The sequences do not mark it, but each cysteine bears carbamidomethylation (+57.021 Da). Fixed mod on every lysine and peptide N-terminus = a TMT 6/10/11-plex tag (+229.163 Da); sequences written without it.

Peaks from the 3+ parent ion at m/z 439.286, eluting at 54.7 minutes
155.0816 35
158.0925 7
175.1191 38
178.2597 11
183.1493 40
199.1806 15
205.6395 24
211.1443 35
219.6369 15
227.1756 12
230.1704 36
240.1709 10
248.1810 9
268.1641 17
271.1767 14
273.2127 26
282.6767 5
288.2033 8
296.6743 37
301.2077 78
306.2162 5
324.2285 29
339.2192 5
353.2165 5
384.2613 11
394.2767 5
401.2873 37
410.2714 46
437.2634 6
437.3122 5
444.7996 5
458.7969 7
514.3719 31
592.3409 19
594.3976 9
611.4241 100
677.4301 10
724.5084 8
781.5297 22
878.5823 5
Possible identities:
- AHPGLPILIR, probability 0.99
Monoisotopic mass: 1314.8339 Da; Cleavages seen: 9 of 9; Order not fixed by the main ion series: none
Annotation: 175.1191 = y1, 288.2033 = y2, 401.2873 = y3, 514.3719 = y4, 611.4241 = y5, 306.2162 = y5++, 724.5084 = y6, 781.5297 = y7, 878.5823 = y8, 339.2192 = y9+++, 301.2077 = b1, 219.6369 = b2++, 268.1641 = b3++, 592.3409 = b4, 296.6743 = b4++, 353.2165 = b5++, 158.0925 = y1-NH3, 271.1767 = y2-NH3, 384.2613 = y3-NH3, 594.3976 = y5-NH3, 273.2127 = a1, 410.2714 = a2, 155.0816 = internal PG, 183.1493 = internal LP-CO, 199.1806 = internal IL-CO, 211.1443 = internal LP, 227.1756 = internal IL, 324.2285 = internal LPI, 437.3122 = internal LPIL, 230.1704 = tag ion

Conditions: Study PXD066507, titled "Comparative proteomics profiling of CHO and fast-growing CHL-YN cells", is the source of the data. The origin of the sample is Cricetulus griseus. Conditions of this sample: tmt channels: CHO-K1-IgG cells, CHL-YN-IgG cells, lung tissue (triplicates); fraction: 24. The enzyme used for digestion was trypsin. The mass spectrometer used was Orbitrap Fusion Lumos, with HCD as the fragmentation method.